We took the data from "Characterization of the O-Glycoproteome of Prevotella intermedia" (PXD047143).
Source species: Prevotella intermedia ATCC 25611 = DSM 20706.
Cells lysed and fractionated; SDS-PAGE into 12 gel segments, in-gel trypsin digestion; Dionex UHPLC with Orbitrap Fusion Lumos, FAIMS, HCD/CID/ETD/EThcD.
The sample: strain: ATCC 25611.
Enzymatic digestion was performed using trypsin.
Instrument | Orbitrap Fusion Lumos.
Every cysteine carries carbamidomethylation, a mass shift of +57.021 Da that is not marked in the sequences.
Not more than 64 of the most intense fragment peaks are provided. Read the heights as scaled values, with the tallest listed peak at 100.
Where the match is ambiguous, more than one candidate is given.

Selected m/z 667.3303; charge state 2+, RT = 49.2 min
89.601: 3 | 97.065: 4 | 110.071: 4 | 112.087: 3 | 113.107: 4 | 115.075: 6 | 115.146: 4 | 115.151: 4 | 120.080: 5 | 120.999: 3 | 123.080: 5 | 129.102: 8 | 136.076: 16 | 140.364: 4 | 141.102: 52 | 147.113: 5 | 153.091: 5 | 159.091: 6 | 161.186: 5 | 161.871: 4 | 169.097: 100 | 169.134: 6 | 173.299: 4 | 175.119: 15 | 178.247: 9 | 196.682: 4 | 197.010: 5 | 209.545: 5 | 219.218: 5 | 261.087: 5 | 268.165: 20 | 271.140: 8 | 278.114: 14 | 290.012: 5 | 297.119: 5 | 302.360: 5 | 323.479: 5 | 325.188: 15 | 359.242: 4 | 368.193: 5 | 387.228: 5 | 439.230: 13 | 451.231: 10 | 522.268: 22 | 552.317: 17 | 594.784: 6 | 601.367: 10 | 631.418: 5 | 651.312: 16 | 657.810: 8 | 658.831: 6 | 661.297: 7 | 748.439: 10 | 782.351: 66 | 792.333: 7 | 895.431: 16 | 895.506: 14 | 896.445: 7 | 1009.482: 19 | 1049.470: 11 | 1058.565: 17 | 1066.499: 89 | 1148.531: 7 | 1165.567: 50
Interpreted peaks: 175.12 y1, 451.23 y3, 522.27 y4, 651.31 y5, 782.35 y6, 895.43 y7, 1009.48 y8, 1066.50 y9, 1165.57 y10, 169.10 b2, 268.17 b3, 325.19 b4, 439.23 b5, 552.32 b6, 1049.47 y9-NH3, 1148.53 y10-NH3, 141.10 a2, 271.14 internal-VGN, 112.09 Imm-R-NH3, 120.08 Imm-F
Ranking:
1. (+26)-AAVGNIMEAFER [90%]
Mods: an acetaldehyde adduct on the N-terminus
Monoisotopic mass: 1332.6496 Da
Precursor mass error: -2.7 ppm
Share of listed intensity explained: 67%
Cleavages seen: 9 of 11
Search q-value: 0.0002
Observed mass: 1332.646 Da
Order not fixed by the main ion series: A1-A2, F10-E11